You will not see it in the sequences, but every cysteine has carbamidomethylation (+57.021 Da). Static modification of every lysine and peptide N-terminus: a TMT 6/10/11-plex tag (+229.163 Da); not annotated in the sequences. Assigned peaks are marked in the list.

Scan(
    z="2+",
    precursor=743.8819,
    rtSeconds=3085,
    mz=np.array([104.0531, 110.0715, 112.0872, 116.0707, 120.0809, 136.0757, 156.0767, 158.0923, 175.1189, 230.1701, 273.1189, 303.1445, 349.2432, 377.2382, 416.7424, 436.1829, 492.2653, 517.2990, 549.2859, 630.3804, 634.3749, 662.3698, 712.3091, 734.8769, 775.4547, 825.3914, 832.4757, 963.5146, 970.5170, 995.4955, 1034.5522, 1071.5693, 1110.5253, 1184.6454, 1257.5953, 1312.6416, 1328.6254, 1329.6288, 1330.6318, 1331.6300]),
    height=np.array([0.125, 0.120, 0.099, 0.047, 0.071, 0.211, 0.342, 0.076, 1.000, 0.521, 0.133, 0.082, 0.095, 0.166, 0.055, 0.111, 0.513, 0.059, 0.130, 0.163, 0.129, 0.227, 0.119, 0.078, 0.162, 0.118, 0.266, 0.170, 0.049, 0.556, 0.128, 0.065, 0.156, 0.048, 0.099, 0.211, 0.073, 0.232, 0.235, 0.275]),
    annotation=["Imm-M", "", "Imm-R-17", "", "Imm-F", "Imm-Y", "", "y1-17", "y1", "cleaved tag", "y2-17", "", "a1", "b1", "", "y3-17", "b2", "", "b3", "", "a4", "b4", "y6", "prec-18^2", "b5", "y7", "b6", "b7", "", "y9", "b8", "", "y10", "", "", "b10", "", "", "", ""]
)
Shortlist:
* FDGILGMAYDR (99%)
Formula: C64[13C]4H104N15[15N]O19S | Calculated monoisotopic mass: 1485.7489 Da | Cleavages seen: 9 of 10 | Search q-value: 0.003 | Protein: Cathepsin D (catD, A0A2S1TY87) | Measured neutral mass: 1485.749 Da | Stretches of unproven order: Y9-D10

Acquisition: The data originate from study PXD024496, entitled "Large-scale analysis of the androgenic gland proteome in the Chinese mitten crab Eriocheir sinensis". The sample was obtained from Eriocheir sinensis. Experimental condition: material: androgenic gland. Peptides were produced with trypsin as the protease. Spectra from Q Exactive HF, fragmentation method HCD.